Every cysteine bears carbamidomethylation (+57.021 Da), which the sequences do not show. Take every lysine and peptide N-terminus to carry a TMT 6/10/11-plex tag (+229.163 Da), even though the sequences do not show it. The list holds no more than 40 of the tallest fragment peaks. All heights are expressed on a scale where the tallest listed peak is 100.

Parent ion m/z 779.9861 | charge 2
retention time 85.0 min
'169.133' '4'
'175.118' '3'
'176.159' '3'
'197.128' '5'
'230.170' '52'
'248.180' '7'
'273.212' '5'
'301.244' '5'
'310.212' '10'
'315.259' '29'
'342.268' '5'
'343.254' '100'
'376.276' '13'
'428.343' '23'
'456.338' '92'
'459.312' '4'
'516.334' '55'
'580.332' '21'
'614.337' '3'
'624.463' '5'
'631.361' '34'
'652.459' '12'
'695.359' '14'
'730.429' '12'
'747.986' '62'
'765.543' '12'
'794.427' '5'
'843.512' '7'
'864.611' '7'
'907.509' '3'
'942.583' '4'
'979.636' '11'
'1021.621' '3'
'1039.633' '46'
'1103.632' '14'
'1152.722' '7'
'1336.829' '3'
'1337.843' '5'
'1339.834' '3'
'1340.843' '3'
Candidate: LIPVLVN[+0.9840]GM[+15.9949]K (prob. 0.99)
Formula: C66[13C]8H129N13[15N]2O18S | Theoretical neutral mass: 1557.9570 Da | Mass error: +0.4 ppm | Explained intensity: 93% | Neutral mass: 1557.958 Da
What each peak is: 169.13 (internal-PV-28) | 197.13 (internal-PV) | 230.17 (cleaved tag) | 310.21 (internal-IPV) | 315.26 (a1) | 343.25 (b1) | 376.28 (y1) | 428.34 (a2) | 456.34 (b2) | 459.31 (y2-64) | 516.33 (y3-64) | 580.33 (y3) | 624.46 (a4) | 631.36 (y4-64) | 652.46 (b4) | 695.36 (y4) | 730.43 (y5-64) | 747.99 (precursor-64^2+) | 765.54 (b5) | 794.43 (y5) | 843.51 (y6-64) | 864.61 (b6) | 907.51 (y6) | 942.58 (y7-64) | 979.64 (b7) | 1039.63 (y8-64) | 1103.63 (y8) | 1152.72 (y9-64)

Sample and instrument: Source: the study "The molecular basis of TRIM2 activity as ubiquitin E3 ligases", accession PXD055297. Species listed for the study: Homo sapiens and Mus musculus. Experimental condition: method: TMT isobaric labelling, high pH reversed-phase fractionation, nanoLC-MS/MS DDA; fraction: fraction 7. Protein cleavage by trypsin. MS/MS fragmentation: HCD.